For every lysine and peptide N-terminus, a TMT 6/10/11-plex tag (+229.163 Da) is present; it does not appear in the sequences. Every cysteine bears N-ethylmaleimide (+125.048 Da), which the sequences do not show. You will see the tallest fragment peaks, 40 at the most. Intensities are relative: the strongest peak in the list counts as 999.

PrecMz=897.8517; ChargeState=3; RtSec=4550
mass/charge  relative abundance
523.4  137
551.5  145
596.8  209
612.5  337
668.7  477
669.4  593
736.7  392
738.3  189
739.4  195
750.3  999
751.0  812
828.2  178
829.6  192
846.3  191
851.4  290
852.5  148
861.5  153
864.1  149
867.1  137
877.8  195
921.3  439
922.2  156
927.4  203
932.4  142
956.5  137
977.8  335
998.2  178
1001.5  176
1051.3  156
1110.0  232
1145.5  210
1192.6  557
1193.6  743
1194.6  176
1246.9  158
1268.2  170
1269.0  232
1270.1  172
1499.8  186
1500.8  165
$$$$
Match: Q[Deamidated]LKPPAELYPEDINTFK
Match confidence: 60%
Fragment assignments: 523.4 is y2, 738.3 is y4, 851.4 is y5, 1192.6 is y8, 596.8 is y8^2, 932.4 is y14^2, 829.6 is b3, 612.5 is b7^2, 668.7 is b8^2, 1499.8 is b9, 750.3 is b9^2, 921.3 is b12^2, 977.8 is b13^2, 852.5 is y5 13C, 1500.8 is b9 13C

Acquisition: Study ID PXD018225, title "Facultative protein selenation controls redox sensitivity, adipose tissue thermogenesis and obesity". The sample analysed here came from Mus musculus. The peptides come from proteins digested with trypsin. Spectra were acquired by CID fragmentation; the instrument was LTQ Orbitrap Velos. Fragments were measured at unit resolution, so match them within 0.5 m/z.